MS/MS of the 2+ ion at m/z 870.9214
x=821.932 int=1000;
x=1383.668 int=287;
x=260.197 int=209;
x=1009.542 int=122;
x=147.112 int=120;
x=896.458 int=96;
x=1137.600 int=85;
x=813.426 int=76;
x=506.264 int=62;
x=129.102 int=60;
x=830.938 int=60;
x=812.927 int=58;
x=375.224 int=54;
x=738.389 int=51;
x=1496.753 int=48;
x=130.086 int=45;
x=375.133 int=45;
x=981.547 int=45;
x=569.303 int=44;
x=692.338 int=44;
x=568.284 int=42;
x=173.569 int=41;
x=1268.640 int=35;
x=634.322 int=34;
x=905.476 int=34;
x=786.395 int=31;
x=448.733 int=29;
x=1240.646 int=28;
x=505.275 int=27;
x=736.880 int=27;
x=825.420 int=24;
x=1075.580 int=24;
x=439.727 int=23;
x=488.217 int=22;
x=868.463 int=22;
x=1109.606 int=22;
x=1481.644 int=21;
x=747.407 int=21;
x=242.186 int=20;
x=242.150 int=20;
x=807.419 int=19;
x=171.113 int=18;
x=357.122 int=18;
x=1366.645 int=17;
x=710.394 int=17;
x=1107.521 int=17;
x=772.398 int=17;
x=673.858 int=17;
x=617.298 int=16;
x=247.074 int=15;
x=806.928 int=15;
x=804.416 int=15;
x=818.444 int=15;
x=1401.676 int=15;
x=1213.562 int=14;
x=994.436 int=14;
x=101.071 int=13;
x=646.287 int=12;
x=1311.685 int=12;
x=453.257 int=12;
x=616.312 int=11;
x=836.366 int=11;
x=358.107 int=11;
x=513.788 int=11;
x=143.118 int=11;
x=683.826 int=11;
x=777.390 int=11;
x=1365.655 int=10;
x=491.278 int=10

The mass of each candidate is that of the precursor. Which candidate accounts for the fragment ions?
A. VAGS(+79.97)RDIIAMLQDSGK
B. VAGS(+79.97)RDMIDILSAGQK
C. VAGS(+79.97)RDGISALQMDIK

Selected: C, VAGS(+79.97)RDGISALQMDIK. Matched b and y ion counts: 4 for A, 4 for B and 15 for C.

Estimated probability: 99%
Annotated peaks: precursor-H3PO4(2+) (821.932), b14-H3PO4 (1383.668), y2 (260.197), b11-H3PO4 (1009.542), y1 (147.112), b10-H3PO4 (896.458), b12-H3PO4 (1137.600), y4 (506.264), y1-H2O (129.102), y3 (375.224), b8-H3PO4 (738.389), b15-H3PO4 (1496.753), y1-NH3 (130.086), internal QMD (375.133), b12-H3PO4(2+) (569.303), b14-H3PO4(2+) (692.338), b6-H3PO4 (568.284), b13-H3PO4 (1268.640), y5 (634.322), y8 (905.476), b10-H3PO4(2+) (448.733), b11-H3PO4(2+) (505.275), y14-H3PO4(2+) (736.880), b9-H3PO4 (825.420), y10 (1075.580), internal LQMD (488.217), b14 (1481.644), y6 (747.407), y2-H2O (242.186), internal LQ (242.150), b2 (171.113), b11 (1107.521), y15-H3PO4(2+) (772.398), y12(2+) (673.858), y5-NH3 (617.298), internal MD (247.074), y7 (818.444), b10 (994.436), imm Q (101.071), y5-H2O (616.312), b8 (836.366), a2 (143.118)